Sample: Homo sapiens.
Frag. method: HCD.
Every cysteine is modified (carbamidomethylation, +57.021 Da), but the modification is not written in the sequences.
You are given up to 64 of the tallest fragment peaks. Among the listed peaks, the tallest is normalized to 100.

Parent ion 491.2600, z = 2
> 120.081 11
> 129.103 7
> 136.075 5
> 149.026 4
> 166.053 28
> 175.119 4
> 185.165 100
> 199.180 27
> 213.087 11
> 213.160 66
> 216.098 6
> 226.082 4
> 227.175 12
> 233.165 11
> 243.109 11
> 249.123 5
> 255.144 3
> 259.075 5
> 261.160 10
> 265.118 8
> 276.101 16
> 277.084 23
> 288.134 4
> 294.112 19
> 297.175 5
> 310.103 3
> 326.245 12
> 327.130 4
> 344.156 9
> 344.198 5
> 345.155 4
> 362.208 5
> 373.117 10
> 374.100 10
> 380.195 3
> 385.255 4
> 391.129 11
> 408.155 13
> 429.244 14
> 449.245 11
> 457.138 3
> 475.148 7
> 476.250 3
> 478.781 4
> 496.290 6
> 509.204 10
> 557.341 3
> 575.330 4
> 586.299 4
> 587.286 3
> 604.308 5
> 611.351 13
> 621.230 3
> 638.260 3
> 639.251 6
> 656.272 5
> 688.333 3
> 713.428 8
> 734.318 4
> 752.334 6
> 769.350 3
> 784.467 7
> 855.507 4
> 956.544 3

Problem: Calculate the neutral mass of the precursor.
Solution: 980.505 Da, found by subtracting 1.00728 from the m/z and multiplying the difference by 2.

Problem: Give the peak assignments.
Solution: 185.165 [a(2)], 213.160 [b(2)], 166.053 [y(1)], 277.084 [y(2)-NH3], 294.112 [y(2)], 276.101 [y(2)-H2O], 408.155 [y(3)], 326.245 [b(3)], 233.165 [IF-CO internal], 391.129 [y(3)-NH3], 120.081 [Imm-F], 243.109 [NQ internal], 509.204 [y(4)], 261.160 [IF internal], 344.156 [y(3)-CH4SO], 639.251 [y(5)-NH3], 752.334 [y(6)-NH3], 216.098 [TN internal], 656.272 [y(5)], 344.198 [IFT-H2O internal], 249.123 [FT internal], 362.208 [IFT internal], 638.260 [y(5)-H2O], 769.350 [y(6)], 476.250 [IFTN internal]

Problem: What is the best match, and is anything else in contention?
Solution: LVIFTNQM(+15.99)
Estimated confidence: 99%